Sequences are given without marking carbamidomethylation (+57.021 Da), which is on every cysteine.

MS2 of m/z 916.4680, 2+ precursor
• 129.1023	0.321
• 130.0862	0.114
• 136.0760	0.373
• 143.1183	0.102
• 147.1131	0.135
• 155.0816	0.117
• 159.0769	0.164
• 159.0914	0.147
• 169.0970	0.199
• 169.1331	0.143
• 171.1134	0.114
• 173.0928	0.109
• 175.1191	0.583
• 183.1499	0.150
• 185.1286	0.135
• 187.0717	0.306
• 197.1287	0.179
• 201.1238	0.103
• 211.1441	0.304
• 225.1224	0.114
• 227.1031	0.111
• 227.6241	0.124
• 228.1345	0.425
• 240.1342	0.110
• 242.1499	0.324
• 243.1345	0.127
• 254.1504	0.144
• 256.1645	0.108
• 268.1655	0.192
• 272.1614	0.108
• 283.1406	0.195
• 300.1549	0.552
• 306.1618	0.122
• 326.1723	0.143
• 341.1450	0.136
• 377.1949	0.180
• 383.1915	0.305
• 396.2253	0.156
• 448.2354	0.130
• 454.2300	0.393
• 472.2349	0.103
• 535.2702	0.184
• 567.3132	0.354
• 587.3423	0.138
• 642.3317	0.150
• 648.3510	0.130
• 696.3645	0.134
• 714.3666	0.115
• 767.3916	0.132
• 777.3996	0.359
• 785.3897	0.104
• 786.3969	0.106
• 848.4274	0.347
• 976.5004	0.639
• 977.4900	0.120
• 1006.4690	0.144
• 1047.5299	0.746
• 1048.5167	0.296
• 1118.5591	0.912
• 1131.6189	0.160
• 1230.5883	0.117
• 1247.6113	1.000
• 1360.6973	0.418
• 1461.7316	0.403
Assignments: y1 +R (175.1191) | y2 +M (306.1618) | y3 +A (377.1949) | y4 +A (448.2354) | y5 +S (535.2702) | y6 +L (648.3510) | y7 +E (777.3996) | y8 +A (848.4274) | y9 +Q (976.5004) | y10 +A (1047.5299) | y11 +A (1118.5591) | y12 +E (1247.6113) | y13 +L (1360.6973) | y14 +T (1461.7316) | b2 +DA (187.0717) | b3 +L (300.1549) | b5 +AT (472.2349) | b7 +LE (714.3666) | b8 +A (785.3897) | y12-NH3 (1230.5883) | b5-H2O (454.2300) | b6-H2O (567.3132) | b7-H2O (696.3645) | b8-H2O (767.3916) | a2 (159.0769) | a3 (272.1614) | internal-AT-H2O (155.0816) | internal-AT (173.0928) | internal-AL (185.1286) | internal-LS (201.1238) | internal-LE-H2O (225.1224) | internal-LE (243.1345) | internal-ALA (256.1645) | b8 M+1 (786.3969)
Putative peptide: DALATLEAAQAELSAAMR - high, 99%
PTMs: none; Monoisotopic mass: 1830.9146 Da; Error: +3.8 ppm; Matched intensity: 63%; Bond coverage: 16 of 17; From protein: Imelysin-like domain-containing protein (MXAN_2965, Q1D849); Location: 213-230; Protein's organism: Myxococcus xanthus; Measured neutral mass: 1830.921 Da

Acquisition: Sampled organism(s): Myxococcus xanthus DK 1622. The study asks how PilY1 and four minor pilins contribute to type IVa pilus extension in Myxococcus xanthus. Label-free proteomics was used on whole-cell extracts of cells grown on CTT agar and on pull-downs of tagged PilY1.3 or PilW3 against tagged GFP controls, to find interaction partners within the pilus machine. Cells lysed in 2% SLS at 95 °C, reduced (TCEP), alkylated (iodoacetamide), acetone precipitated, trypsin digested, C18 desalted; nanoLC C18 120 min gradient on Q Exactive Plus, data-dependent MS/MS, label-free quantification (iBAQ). The sample: strain: DK1622 derivative. Digested with trypsin.